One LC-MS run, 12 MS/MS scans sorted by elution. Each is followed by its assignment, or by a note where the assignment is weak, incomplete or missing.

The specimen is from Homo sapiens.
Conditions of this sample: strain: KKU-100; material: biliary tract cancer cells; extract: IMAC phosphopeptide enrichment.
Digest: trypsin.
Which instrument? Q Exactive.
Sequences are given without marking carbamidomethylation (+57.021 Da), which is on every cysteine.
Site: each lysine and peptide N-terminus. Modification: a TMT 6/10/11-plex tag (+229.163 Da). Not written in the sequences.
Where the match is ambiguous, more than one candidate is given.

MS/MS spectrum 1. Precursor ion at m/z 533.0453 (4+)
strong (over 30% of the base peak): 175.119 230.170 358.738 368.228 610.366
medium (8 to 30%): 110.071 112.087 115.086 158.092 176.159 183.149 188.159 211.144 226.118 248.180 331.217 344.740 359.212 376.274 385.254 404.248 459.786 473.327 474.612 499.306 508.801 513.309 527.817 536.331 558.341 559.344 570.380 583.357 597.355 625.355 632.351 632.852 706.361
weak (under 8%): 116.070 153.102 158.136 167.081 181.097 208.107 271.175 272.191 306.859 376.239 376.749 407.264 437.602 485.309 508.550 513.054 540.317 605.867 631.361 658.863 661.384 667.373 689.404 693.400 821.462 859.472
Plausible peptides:
#1 EKPPSGRQT(+79.97)PQPLR - 99%
Mods: phosphorylation on T9
Formula: C84[13C]8H156N25[15N]2O28P
Calculated monoisotopic mass: 2128.1560 Da
Fragment annotation: y1 (175.119); y3 (385.254); y4 (513.309); y5 (610.366); b1 (359.212); b2 2+ (358.738); b3 2+ (407.264); b5 2+ (499.306); b6 2+ (527.817); b7 2+ (605.867); b7 3+ (404.248); y1-NH3 (158.092); y2-NH3 (271.175); y3-NH3 (368.228); y6-H3PO4 (693.400); y7-H3PO4 (821.462); b7-NH3 2+ (597.355); b8-NH3 2+ (661.384); a1 (331.217); precursor-H3PO4 4+ (508.550); immonium R-NH3 (112.087); cleaved tag (230.170); precursor-H3PO4 4+ 13C (508.801)

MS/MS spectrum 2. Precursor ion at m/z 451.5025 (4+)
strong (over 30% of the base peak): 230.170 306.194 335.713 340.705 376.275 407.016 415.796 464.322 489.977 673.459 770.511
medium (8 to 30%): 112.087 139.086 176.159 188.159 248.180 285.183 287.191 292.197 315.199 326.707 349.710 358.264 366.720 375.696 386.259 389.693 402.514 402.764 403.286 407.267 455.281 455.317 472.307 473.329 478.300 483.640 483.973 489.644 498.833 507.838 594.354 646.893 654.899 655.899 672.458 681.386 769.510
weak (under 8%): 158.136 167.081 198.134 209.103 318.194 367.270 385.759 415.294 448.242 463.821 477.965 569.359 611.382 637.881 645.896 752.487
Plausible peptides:
#1 GVS(+79.97)RS(+79.97)PPKK - 99%
Mods: phosphorylation on S3 and phosphorylation on S5
Formula: C65[13C]12H136N17[15N]3O24P2
Calculated monoisotopic mass: 1801.9825 Da
Fragment annotation: y1 (376.275); y2 2+ (367.270); y3 2+ (415.796); y4 2+ (464.322); b1 (287.191); b2 (386.259); y5-H3PO4 2+ (498.833); b3-H3PO4 (455.281); b4-H3PO4 (611.382); b4-H3PO4 2+ (306.194); b5-H3PO4 2+ (389.693); a2 (358.264); immonium R-NH3 (112.087); cleaved tag (230.170)

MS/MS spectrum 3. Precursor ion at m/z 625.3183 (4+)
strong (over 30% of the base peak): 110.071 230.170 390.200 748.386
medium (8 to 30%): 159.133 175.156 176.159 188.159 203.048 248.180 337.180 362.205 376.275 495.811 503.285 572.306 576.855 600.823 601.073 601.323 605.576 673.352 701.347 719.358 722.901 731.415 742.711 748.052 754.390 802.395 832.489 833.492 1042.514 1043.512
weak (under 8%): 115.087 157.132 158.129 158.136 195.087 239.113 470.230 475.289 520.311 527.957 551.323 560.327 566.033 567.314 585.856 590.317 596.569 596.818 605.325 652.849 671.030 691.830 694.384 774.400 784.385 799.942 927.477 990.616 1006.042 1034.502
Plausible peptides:
#1 CLSET(+79.97)HGEREPCKK - 90%
#2 CLS(+79.97)ETHGEREPCKK - 10%
The site of the modification is ambiguous.
Mods: phosphorylation on T5
Formula: C93[13C]12H176N26[15N]3O34PS2
Calculated monoisotopic mass: 2497.2427 Da
Fragment annotation for the first candidate: y1 (376.275); y4 (990.616); y4 2+ (495.811); y5 2+ (560.327); y8 2+ (731.415); y9 2+ (799.942); b1 (390.200); b2 (503.285); b3 (590.317); b4 (719.358); y5-H2O 2+ (551.323); y7-NH3 2+ (694.384); y8-NH3 2+ (722.901); y13-H3PO4 2+ (1006.042); b3-H2O (572.306); b4-H2O (701.347); b5-H3PO4 (802.395); b6-H3PO4 2+ (470.230); a1 (362.205); a2 (475.289); precursor-H3PO4 4+ (600.823); immonium H (110.071); cleaved tag (230.170); precursor-H3PO4 4+ 13C (601.073); precursor-H3PO4 4+ 13C2 (601.323)

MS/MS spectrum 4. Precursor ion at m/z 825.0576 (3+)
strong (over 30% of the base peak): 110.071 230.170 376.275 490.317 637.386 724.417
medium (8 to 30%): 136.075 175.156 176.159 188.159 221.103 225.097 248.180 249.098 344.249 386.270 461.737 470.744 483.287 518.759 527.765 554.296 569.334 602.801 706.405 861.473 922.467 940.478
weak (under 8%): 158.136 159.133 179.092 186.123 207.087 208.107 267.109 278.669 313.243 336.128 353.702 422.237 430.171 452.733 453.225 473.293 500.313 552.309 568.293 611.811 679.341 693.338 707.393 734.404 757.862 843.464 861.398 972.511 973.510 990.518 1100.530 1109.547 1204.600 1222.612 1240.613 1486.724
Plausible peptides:
#1 RNS(+79.97)HTDNVSYEHSFNK - 95%
Mods: phosphorylation on S3
Formula: C97[13C]8H160N29[15N]2O36P
Calculated monoisotopic mass: 2472.1589 Da
Fragment annotation: y1 (376.275); y2 (490.317); y3 (637.386); y4 (724.417); y5 (861.473); y6 (990.518); y8 (1240.613); b1 (386.270); b2 (500.313); y2-NH3 (473.293); y4-H2O (706.405); y4-NH3 (707.393); y5-H2O (843.464); y5-H2O 2+ (422.237); y6-H2O (972.511); b2-NH3 (483.287); b3-H3PO4 (569.334); b4-H3PO4 2+ (353.702); b6-H3PO4 (922.467); b6-H3PO4 2+ (461.737); b7-H3PO4 2+ (518.759); b8-H3PO4 2+ (568.293); b9-H3PO4 (1222.612); b9-H3PO4 2+ (611.811); b10-H3PO4 2+ (693.338); b11-H3PO4 2+ (757.862); HS-H2O internal (207.087); HS internal (225.097); EH-H2O internal (249.098); EH internal (267.109); YEH internal (430.171); immonium H (110.071); immonium Y (136.075); cleaved tag (230.170); y6-H2O 13C (973.510)

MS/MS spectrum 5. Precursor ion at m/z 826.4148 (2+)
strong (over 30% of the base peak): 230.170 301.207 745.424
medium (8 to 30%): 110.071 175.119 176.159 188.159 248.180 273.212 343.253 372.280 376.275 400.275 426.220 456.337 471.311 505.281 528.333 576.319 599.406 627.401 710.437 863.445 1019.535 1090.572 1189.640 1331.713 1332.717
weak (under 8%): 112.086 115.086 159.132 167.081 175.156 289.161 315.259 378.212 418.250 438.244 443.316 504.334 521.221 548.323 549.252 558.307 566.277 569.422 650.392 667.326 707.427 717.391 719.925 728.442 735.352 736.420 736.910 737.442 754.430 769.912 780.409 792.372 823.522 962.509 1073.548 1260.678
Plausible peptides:
#1 AVAGVM(+15.99)ITAS(+79.97)HNR - 85%
#2 AVAGVM(+15.99)IT(+79.97)ASHNR - 10%
The site of the modification is ambiguous.
Mods: oxidation on M6 and phosphorylation on S10
Formula: C63[13C]4H116N20[15N]O23PS
Calculated monoisotopic mass: 1650.8116 Da
Fragment annotation for the first candidate: y1 (175.119); y2 (289.161); y3 (426.220); b1 (301.207); b2 (400.275); b3 (471.311); b4 (528.333); b5 (627.401); y5-H3PO4 (566.277); y6-H3PO4 (667.326); y7-H3PO4 (780.409); b6-CH4SO (710.437); b7-CH4SO (823.522); a1 (273.212); a2 (372.280); a3 (443.316); a5 (599.406); immonium H (110.071); immonium R-NH3 (112.086); cleaved tag (230.170)

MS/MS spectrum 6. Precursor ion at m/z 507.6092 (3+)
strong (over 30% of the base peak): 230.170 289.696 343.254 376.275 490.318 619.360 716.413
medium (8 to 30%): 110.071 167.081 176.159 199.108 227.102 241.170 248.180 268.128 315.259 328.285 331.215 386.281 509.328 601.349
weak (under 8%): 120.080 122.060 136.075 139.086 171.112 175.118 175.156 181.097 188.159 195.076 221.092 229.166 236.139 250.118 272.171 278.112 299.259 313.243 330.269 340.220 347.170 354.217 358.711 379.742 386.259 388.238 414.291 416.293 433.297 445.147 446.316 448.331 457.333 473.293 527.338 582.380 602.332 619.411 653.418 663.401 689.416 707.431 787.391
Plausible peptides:
#1 LPS(+79.97)PTPENK - 65%
#2 LPSPT(+79.97)PENK - 35%
The site of the modification is ambiguous.
Fragment annotation for the first candidate: y1 (376.275); y2 (490.318); y3 (619.360); y4 (716.413); y4 2+ (358.711); b1 (343.254); y2-NH3 (473.293); y3-H2O (601.349); y3-NH3 (602.332); b3-H3PO4 (509.328); b5-H3PO4 (707.431); b5-H2O (787.391); a1 (315.259); PT-CO internal (171.112); PT-H2O internal (181.097); PT internal (199.108); PE internal (227.102); cleaved tag (230.170)

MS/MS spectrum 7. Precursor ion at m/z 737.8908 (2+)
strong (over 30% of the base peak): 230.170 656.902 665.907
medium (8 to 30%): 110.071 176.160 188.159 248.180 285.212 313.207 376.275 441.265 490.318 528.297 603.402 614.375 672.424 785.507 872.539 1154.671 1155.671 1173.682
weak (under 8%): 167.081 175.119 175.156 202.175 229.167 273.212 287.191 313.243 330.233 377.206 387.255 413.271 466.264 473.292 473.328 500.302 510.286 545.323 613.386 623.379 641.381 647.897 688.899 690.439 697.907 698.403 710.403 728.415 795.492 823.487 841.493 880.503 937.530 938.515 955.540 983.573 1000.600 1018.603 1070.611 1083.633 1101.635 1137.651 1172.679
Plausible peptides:
#1 M(+15.99)QSLS(+79.97)LNK - 75%
#2 M(+15.99)QS(+79.97)LSLNK - 10%
The site of the modification is ambiguous.
Fragment annotation for the first candidate: y1 (376.275); y2 (490.318); y3 (603.402); b1 (377.206); y2-NH3 (473.292); y4-H3PO4 (672.424); y5-H3PO4 (785.507); y6-H3PO4 (872.539); y7-H3PO4 (1000.600); b2-CH4SO (441.265); b3-CH4SO (528.297); b4-CH4SO (641.381); precursor-H3PO4 2+ (688.899); cleaved tag (230.170)

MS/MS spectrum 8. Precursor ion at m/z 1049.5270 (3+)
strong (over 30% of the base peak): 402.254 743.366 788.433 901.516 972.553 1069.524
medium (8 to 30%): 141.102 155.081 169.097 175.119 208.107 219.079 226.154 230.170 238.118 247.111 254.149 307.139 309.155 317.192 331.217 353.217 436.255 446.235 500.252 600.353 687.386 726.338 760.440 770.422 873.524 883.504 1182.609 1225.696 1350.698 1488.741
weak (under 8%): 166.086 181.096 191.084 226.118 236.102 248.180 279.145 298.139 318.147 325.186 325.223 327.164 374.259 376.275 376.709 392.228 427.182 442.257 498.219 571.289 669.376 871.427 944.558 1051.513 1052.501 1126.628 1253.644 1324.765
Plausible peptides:
#1 TAPTSTIAPGVVM(+15.99)ASS(+79.97)PALPTQPAEEAAR - 80%
#2 TAPTSTIAPGVVM(+15.99)AS(+79.97)SPALPTQPAEEAAR - 20%
The site of the modification is ambiguous.
Fragment annotation for the first candidate: y1 (175.119); y3 (317.192); y4 (446.235); y7 (743.366); y8 (871.427); y10 (1069.524); y11 (1182.609); y12 (1253.644); y13 (1350.698); b1 (331.217); b2 (402.254); b4 (600.353); b5 (687.386); b6 (788.433); b7 (901.516); b8 (972.553); b10 (1126.628); b11 (1225.696); b12 (1324.765); y7-NH3 (726.338); y10-H2O (1051.513); y10-NH3 (1052.501); b5-H2O (669.376); b6-H2O (770.422); b7-H2O (883.504); a2 (374.259); a6 (760.440); a7 (873.524); a8 (944.558); AP-CO internal (141.102); PG internal (155.081); AP internal (169.097); M(+15.99)A-CO internal (191.084); M(+15.99)A internal (219.079); QP internal (226.118); VM(+15.99) internal (247.111); PGV internal (254.149); PAE internal (298.139); PTQ-H2O internal (309.155); VM(+15.99)A internal (318.147); APGV internal (325.186); PTQ internal (327.164); PGVV internal (353.217); PAEE internal (427.182); PAEEA internal (498.219); PGVVM(+15.99) internal (500.252); PGVVM(+15.99)A internal (571.289); cleaved tag (230.170)

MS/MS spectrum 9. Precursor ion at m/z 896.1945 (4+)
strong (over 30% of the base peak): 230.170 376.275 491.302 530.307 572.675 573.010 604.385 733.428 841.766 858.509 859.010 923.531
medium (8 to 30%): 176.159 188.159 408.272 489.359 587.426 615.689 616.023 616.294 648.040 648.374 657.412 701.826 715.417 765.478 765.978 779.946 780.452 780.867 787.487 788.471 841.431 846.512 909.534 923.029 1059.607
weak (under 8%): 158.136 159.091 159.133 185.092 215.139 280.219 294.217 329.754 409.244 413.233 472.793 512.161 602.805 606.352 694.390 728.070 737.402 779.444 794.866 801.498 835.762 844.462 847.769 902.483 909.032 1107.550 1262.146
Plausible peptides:
#1 KVEEDLKADEPSS(+79.97)EES(+79.97)DLEIDK - 40%
#2 KVEEDLKADEPS(+79.97)SEES(+79.97)DLEIDK - 40%
#3 KVEEDLKADEPS(+79.97)S(+79.97)EESDLEIDK - 20%
The site of the modification is ambiguous.
Fragment annotation for the first candidate: y1 (376.275); y2 (491.302); y3 (604.385); y4 (733.428); y5 (846.512); b1 (587.426); b1 2+ (294.217); b3 2+ (408.272); b4 2+ (472.793); b5 (1059.607); b5 2+ (530.307); b7 2+ (765.478); b9 2+ (858.509); b9 3+ (572.675); b10 2+ (923.029); b10 3+ (615.689); b11 3+ (648.040); y4-H2O (715.417); PS internal (185.092); DLKA internal (657.412); cleaved tag (230.170); b9 3+ 13C (573.010); b10 3+ 13C (616.023); b11 3+ 13C (648.374); b7 2+ 13C (765.978); b9 2+ 13C (859.010); b10 2+ 13C (923.531)

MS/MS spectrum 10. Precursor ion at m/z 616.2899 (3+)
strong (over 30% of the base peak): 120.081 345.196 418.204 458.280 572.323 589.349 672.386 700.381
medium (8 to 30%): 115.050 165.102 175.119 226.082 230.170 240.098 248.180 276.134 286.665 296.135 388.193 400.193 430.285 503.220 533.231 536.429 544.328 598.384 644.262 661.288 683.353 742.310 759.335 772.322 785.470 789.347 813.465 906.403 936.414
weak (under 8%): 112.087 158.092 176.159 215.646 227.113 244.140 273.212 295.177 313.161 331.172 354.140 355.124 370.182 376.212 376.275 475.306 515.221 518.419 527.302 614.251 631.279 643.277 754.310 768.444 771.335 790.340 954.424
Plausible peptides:
#1 DLNQLFQQDSSS(+79.97)R - 65%
#2 DLNQLFQQDSS(+79.97)SR - 15%
#3 DLNQLFQQDS(+79.97)SSR - 15%
The site of the modification is ambiguous.
Fragment annotation for the first candidate: y1 (175.119); b1 (345.196); b2 (458.280); b3 (572.323); b4 (700.381); b5 (813.465); y1-NH3 (158.092); y2-H3PO4 (244.140); y3-H3PO4 (331.172); y4-H3PO4 (418.204); y5-H3PO4 (533.231); y6-H3PO4 (661.288); y7-H3PO4 (789.347); y8-H3PO4 (936.414); b4-NH3 (683.353); a2 (430.285); a3 (544.328); a4 (672.386); a5 (785.470); FQ internal (276.134); immonium R-NH3 (112.087); immonium F (120.081); cleaved tag (230.170)

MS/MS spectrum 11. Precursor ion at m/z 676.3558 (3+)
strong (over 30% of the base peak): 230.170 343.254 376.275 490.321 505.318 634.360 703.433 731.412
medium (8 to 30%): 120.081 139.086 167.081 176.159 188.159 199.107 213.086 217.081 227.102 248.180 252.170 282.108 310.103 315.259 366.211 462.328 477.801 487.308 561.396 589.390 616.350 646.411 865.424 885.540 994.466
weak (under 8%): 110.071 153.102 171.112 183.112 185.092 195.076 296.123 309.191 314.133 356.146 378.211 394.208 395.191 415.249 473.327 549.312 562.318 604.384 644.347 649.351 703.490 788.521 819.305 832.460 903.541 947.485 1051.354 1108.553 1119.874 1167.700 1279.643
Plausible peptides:
#1 IFVGGLS(+79.97)PDTPEEK - 99%
Mods: phosphorylation on S7
Formula: C83[13C]8H146N17[15N]2O30P
Calculated monoisotopic mass: 2026.0430 Da
Fragment annotation: y1 (376.275); y2 (505.318); y3 (634.360); y4 (731.412); y4 2+ (366.211); y5 (832.460); y6 (947.485); b1 (343.254); b2 (490.321); b3 (589.390); b4 (646.411); b5 (703.433); y2-H2O (487.308); y3-H2O (616.350); b7-H3PO4 (885.540); a1 (315.259); a2 (462.328); a3 (561.396); GL internal (171.112); PD-CO internal (185.092); TP internal (199.107); PD internal (213.086); DT internal (217.081); PE internal (227.102); PDT-H2O internal (296.123); PDT internal (314.133); PEE internal (356.146); immonium F (120.081); cleaved tag (230.170)

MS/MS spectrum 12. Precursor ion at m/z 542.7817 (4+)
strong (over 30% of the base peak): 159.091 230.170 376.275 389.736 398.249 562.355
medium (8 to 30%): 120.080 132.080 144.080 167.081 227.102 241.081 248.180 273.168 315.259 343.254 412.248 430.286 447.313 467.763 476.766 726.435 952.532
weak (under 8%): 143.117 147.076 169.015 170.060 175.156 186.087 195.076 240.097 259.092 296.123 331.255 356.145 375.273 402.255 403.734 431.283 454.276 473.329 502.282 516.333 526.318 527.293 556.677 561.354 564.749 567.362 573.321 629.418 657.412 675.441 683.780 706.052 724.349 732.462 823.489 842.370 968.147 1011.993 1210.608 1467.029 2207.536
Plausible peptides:
#1 ISNLS(+79.97)PEEEQGLWK - 99%
Mods: phosphorylation on S5
Formula: C88[13C]8H153N20[15N]2O32P
Calculated monoisotopic mass: 2167.0968 Da
Fragment annotation: y1 (376.275); y2 (562.355); y3 (675.441); y4 (732.462); b1 (343.254); b2 (430.286); b4 (657.412); y2-NH3 2+ (273.168); b3-H2O (526.318); b5-H3PO4 (726.435); b6-H3PO4 (823.489); b7-H3PO4 (952.532); b9-H3PO4 (1210.608); a1 (315.259); a3 (516.333); a4 (629.418); QG internal (186.087); PE internal (227.102); EE-H2O internal (241.081); EE internal (259.092); PEE internal (356.145); immonium W (159.091); cleaved tag (230.170)